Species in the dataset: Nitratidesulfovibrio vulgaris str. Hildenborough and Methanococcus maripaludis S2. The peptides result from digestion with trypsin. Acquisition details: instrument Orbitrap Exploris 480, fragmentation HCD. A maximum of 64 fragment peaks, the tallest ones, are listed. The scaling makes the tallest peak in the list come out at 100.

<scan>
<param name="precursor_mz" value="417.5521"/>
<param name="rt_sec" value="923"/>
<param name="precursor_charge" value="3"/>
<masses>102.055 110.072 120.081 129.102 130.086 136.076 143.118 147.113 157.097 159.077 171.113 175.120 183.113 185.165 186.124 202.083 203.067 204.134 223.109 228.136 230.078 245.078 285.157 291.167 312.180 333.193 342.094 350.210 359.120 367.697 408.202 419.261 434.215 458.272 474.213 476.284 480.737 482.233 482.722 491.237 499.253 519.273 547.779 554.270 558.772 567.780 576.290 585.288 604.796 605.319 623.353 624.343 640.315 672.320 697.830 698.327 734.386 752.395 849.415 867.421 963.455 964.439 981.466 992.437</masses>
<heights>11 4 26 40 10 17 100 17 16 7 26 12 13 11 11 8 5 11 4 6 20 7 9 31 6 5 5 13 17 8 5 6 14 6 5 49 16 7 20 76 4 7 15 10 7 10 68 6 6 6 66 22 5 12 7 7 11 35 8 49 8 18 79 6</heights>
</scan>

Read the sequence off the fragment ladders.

The uncharged mass of the precursor at m/z 417.5521 (3+) is 1249.634 Da.

Starting from water plus a proton (19.018), the y series reads from the C-terminus:
y1 147.113: +128.095 = K
y2 204.134: +57.021 = G
y3 291.167: +87.033 = S
y4 419.261: +128.094 = K
y5 476.284: +57.023 = G
y6 623.353: +147.069 = F
y7 752.395: +129.042 = E
y8 867.421: +115.026 = D
y9 981.466: +114.045 = N
Spacing between the final y ion and MH+: 269.18 = a mass that would fit L/I + R

The b series goes from the N-terminus, and its starting value is a proton (1.007):
b ion 157.097: +156.090 = a mass that would fit R, or G + V
b ion 499.253: +342.156 = a gap of unknown composition

The complement of y 981.466 lies 113.09 from b 157.097: L/I

So far the sequence reads [156.090 Da]LNDEFGKSGK, with masses in place of the unread parts. L = Leu or Ile.

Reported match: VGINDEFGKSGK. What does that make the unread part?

Gap 156.090 -> VG (156.090)
The whole peptide comes to 1249.630 Da, against 1249.634 measured.

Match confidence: 99%
Fragment annotation: [(102.055, "imm(E)"), (120.081, "imm(F)"), (129.102, "a2"), (130.086, "y1-NH3"), (143.118, "GI-CO internal"), (147.113, "y1"), (157.097, "b2"), (171.113, "GI internal"), (186.124, "y2-H2O"), (202.083, "ND-CO internal"), (204.134, "y2"), (228.136, "IN internal"), (230.078, "ND internal"), (245.078, "DE internal"), (285.157, "GIN internal"), (291.167, "y3"), (312.180, "y6++"), (333.193, "FGK internal"), (359.120, "NDE internal"), (367.697, "y7-H2O++"), (419.261, "y4"), (434.215, "y8++"), (458.272, "y5-H2O"), (476.284, "y5"), (482.722, "y9-NH3++"), (491.237, "y9++"), (499.253, "b5"), (547.779, "y10++"), (567.780, "y11-NH3++"), (576.290, "y11++"), (623.353, "y6"), (734.386, "y7-H2O"), (752.395, "y7"), (849.415, "y8-H2O"), (867.421, "y8"), (963.455, "y9-H2O"), (964.439, "y9-NH3"), (981.466, "y9")]